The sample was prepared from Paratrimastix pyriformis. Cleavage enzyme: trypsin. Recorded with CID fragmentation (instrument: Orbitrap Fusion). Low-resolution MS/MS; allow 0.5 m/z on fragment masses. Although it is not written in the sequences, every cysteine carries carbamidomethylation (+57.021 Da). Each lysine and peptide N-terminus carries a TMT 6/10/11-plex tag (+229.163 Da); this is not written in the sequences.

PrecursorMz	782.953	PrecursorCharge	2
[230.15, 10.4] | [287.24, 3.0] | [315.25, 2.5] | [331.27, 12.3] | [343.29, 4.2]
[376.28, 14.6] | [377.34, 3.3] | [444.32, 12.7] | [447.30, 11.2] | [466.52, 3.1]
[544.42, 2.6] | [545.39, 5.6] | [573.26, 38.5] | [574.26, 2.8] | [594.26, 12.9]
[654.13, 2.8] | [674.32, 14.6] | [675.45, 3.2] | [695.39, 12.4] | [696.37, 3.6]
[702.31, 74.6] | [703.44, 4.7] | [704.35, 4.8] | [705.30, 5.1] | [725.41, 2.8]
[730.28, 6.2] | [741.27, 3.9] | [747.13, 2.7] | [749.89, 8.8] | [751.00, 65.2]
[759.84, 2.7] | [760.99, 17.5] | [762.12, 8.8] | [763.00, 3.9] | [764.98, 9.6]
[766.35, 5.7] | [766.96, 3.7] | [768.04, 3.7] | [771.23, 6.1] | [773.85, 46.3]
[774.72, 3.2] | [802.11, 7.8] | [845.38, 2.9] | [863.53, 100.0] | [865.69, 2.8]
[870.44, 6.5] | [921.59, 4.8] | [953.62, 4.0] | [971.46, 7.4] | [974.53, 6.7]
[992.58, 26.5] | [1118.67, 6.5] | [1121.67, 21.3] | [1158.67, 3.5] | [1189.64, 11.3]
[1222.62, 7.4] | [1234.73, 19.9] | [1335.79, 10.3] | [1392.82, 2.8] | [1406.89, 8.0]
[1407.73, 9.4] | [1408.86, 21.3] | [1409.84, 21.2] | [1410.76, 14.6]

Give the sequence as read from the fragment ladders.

The precursor appears at m/z 782.953 with charge 2+; its neutral mass is 1563.891 Da.

Reading from the C-terminal end, the y series starts at water plus a proton (19.018):
y1 376.28: +357.26 = K(+229.16)
y2 447.30: +71.02 = A
y3 594.26: +146.96 = F
y4 695.39: +101.13 = T
y5 766.35: +70.96 = A
y6 863.53: +97.18 = P
y7 992.58: +129.05 = E
y8 1121.67: +129.09 = E
y9 1234.73: +113.06 = L/I
Last y -> MH+ (whole peptide): 330.17 = T with the terminal +229.16

b ladder as read from the N-terminus, with a proton (1.007) as the base:
b1 331.27: +330.26 = T with the terminal +229.16
b2 444.32: +113.05 = L/I
b3 573.26: +128.94 = E
b4 702.31: +129.05 = E
b6 870.44: +168.13 = perhaps A + P (order unknown)
b7 971.46: +101.02 = T
b8 1118.67: +147.21 = F
b9 1189.64: +70.97 = A
Remainder from the last b ion to MH+ minus water: 357.25 = K(+229.16)

matched_peptide = TLEEPATFAK; calculated_mass = 1563.891 Da. The ladders do not distinguish L from I.

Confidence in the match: secure
Fragment matches: 331.27 -> b1+ | 376.28 -> y1+ | 377.34 -> y1+ iso1 | 444.32 -> b2+ | 447.30 -> y2+ | 545.39 -> a3+ | 573.26 -> b3+ | 574.26 -> b3+ iso1 | 594.26 -> y3+ | 674.32 -> a4+ | 695.39 -> y4+ | 696.37 -> y4+ iso1 | 702.31 -> b4+ | 703.44 -> b4+ iso1 | 766.35 -> y5+ | 773.85 -> p-H2O++ | 863.53 -> y6+ | 870.44 -> b6+ | 953.62 -> b7-H2O+ | 971.46 -> b7+ | 974.53 -> y7-H2O+ | 992.58 -> y7+ | 1118.67 -> b8+ | 1121.67 -> y8+ | 1189.64 -> b9+ | 1234.73 -> y9+